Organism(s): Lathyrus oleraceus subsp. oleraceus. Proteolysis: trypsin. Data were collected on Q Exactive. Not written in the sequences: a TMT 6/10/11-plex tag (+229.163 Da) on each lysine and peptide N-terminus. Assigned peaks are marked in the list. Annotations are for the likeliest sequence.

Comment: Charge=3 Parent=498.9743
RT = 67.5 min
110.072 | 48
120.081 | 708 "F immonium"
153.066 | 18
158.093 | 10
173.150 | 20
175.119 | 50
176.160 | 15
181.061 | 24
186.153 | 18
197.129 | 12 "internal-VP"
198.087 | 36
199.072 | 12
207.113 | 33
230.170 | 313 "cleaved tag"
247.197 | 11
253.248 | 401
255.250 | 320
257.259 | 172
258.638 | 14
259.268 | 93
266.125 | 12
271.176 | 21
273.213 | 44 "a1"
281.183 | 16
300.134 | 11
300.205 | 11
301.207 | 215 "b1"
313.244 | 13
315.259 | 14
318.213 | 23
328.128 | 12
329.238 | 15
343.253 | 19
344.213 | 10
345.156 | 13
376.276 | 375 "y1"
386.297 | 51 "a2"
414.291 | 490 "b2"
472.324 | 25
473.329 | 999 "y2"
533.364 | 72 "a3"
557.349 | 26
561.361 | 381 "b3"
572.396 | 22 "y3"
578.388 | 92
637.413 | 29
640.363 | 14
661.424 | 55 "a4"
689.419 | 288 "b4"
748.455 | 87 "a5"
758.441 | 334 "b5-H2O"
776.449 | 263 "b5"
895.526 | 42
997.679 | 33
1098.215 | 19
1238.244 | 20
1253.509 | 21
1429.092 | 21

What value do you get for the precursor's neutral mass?
1493.901 Da, i.e. (m/z − 1.00728) × 3.

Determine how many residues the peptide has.
The peptide is 9 residues long.

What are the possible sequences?
ALFQSFVPK, probability 99%